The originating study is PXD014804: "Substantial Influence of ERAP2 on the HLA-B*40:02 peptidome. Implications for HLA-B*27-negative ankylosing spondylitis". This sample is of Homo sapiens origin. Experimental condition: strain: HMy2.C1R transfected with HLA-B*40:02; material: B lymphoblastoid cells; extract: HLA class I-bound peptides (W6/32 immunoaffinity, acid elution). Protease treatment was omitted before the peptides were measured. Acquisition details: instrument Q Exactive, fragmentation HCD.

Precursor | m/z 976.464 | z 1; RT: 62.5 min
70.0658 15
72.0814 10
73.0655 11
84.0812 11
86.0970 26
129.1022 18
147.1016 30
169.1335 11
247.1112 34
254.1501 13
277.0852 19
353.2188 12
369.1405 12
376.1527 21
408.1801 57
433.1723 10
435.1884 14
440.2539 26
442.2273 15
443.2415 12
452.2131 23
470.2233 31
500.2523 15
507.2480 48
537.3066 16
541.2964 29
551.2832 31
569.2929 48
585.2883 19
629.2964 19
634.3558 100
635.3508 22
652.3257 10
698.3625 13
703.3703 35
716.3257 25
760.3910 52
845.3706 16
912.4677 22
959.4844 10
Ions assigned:
y3	408.18
y4	507.25
y6	703.37
y7	760.39
b5	470.22
b6	569.29
b7	716.33
b8	845.37
b5-H2O	452.21
b6-H2O	551.28
b7-CH4SO	652.33
a5	442.23
a6	541.30
prec-CH4SO	912.47
internal VM(ox)	247.11
internal GPV	254.15
internal M(ox)E	277.09
internal GPVV	353.22
internal VM(ox)E	376.15
immonium P	70.07
immonium V	72.08
immonium L/I	86.10
Assignment: SEGPVVM(ox)EL [secure]
Modified residues: oxidation on M7; Calculated mass: 975.4583 Da; Protein match: Zinc finger FYVE domain-containing protein 9 (ZFYVE9, O95405); Residues: 1408-1416; Organism: Homo sapiens; Neutral mass: 975.457 Da